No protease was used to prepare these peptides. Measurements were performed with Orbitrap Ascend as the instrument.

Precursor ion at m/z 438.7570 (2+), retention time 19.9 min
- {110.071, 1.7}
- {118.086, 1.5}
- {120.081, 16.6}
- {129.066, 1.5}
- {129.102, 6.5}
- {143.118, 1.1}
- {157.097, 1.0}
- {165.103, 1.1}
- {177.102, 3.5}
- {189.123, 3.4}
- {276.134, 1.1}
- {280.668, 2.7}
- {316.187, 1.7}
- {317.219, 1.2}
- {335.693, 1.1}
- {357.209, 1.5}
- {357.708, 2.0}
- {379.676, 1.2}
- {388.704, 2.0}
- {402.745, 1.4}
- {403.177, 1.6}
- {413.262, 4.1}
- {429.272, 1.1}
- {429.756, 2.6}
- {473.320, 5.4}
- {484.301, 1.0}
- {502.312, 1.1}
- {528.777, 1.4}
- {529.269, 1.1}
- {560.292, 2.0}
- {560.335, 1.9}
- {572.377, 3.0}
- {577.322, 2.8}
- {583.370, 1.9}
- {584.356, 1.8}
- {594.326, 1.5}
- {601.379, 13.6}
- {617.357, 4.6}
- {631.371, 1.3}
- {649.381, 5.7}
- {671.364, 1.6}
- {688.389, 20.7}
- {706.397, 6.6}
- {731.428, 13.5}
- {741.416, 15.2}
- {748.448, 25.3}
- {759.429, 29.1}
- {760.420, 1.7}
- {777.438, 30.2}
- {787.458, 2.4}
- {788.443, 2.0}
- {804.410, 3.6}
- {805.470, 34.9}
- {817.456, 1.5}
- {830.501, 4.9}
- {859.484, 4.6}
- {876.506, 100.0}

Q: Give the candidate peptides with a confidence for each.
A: {"AGFQRKAV": "confident"}

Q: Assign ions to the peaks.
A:
m/z 876.506: precursor
m/z 805.470: y7
m/z 759.429: b7
m/z 748.448: y6
m/z 688.389: b6
m/z 120.081: Imm-F
m/z 741.416: b7-H2O
m/z 601.379: y5
m/z 731.428: y6-NH3
m/z 473.320: y4
m/z 413.262: int QRK
m/z 189.123: y2
m/z 429.756: precursor-H2O++
m/z 788.443: y7-NH3
m/z 560.292: b5
m/z 560.335: int FQRK
m/z 584.356: y5-NH3
m/z 671.364: b6-NH3
m/z 118.086: y1
m/z 129.066: b2
m/z 317.219: y3
m/z 335.693: b6-H2O++
m/z 276.134: b3
m/z 484.301: int QRKA